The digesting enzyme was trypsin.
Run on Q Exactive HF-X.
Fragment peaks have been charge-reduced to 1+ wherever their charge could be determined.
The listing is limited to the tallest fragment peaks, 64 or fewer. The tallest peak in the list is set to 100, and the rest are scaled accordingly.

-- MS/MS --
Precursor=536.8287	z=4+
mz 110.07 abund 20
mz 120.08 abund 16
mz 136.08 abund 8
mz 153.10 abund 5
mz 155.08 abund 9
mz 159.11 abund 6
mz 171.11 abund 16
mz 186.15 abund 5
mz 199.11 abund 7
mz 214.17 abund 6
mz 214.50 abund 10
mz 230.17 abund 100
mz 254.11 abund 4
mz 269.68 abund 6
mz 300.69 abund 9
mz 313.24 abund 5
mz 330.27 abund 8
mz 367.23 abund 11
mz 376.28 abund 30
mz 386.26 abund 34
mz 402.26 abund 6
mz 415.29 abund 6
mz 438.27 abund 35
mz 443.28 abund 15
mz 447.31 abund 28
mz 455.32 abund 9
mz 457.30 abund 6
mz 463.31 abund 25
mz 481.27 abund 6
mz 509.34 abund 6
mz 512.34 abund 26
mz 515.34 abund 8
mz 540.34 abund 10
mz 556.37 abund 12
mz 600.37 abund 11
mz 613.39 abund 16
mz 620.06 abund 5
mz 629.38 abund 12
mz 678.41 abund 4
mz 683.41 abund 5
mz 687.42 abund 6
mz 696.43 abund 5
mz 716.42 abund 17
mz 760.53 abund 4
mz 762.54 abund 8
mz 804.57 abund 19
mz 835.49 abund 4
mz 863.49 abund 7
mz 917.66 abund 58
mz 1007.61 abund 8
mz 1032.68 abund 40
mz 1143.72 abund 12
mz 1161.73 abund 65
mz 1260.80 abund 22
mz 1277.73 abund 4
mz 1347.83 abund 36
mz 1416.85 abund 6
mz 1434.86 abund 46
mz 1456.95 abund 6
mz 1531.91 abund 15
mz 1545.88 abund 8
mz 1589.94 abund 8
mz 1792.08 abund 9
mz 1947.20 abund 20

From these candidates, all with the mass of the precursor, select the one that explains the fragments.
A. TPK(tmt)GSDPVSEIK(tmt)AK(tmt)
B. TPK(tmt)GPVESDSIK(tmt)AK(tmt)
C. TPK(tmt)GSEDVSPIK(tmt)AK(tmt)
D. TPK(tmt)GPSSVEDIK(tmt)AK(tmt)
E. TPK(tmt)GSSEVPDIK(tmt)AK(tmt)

D
Matched b and y ions by option: 8 for A, 9 for B, 8 for C, 13 for D and 9 for E.

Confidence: 0.99
Labelled peaks:
155.08,GP internal
171.11,a2
199.11,b2
230.17,tag ion
269.68,b3-H2O++
376.28,y1
415.29,K(tmt)G internal
447.31,y2
455.32,PK(tmt) internal
512.34,PK(tmt)G internal
556.37,b3
613.39,b4
696.43,PK(tmt)GPS internal
804.57,y3
917.66,y4
1032.68,y5
1143.72,y6-H2O
1161.73,y6
1260.80,y7
1347.83,y8
1416.85,y9-H2O
1434.86,y9
1531.91,y10